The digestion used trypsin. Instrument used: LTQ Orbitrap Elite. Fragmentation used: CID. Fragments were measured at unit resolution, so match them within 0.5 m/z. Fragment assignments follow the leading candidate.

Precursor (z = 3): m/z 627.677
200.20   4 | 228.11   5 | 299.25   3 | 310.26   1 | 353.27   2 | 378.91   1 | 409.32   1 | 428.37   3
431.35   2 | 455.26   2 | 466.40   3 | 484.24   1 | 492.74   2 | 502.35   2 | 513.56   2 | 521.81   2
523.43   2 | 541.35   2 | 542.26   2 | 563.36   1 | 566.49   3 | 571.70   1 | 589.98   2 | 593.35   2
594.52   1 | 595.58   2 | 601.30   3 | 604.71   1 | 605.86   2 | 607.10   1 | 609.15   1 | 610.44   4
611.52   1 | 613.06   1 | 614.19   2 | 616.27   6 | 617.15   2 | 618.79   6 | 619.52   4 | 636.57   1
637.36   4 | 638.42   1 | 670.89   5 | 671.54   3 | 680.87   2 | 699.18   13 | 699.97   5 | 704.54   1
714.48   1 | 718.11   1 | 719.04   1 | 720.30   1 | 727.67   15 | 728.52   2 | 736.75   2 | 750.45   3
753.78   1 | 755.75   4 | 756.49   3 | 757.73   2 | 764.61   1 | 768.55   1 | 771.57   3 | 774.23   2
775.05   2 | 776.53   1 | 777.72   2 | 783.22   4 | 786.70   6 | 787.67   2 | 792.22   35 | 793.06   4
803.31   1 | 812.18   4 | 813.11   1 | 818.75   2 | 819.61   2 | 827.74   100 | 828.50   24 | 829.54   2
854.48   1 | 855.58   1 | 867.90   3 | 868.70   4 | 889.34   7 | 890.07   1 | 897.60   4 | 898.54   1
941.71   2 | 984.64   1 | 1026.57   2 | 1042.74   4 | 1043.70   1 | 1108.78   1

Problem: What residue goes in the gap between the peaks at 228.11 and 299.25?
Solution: The gap comes to 71.14. The residue that fits is alanine (A), residue mass 71.04.

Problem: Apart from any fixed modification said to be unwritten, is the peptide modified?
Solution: No, nothing to report.

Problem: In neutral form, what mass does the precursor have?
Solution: By the relation M = (m/z − 1.00728) × 3, M is 1880.009 Da.

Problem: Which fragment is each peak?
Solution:
  200.20 a2
  228.11 b2
  299.25 b3
  541.35 b5
  566.49 b10++
  610.44 b6-H2O
  611.52 b6-H2O iso1
  637.36 y5
  638.42 y5 iso1
  727.67 y12++
  750.45 y6
  756.49 b7
  786.70 b14++
  792.22 y13++
  827.74 y14++
  897.60 y7
  898.54 y7 iso1

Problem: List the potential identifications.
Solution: NLAEISKVEFLNNVYK
Confidence: very high

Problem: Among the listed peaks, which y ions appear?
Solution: y5, y6, y7, y12, y13 and y14.

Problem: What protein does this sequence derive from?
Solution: Calcium-binding adhesion protein (SAMEA1402399_00753, A0AB74Q8X4), residues 486 to 501 (other genes whose proteins hold it: 6).

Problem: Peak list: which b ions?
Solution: b2, b3, b5, b7, b10 and b14.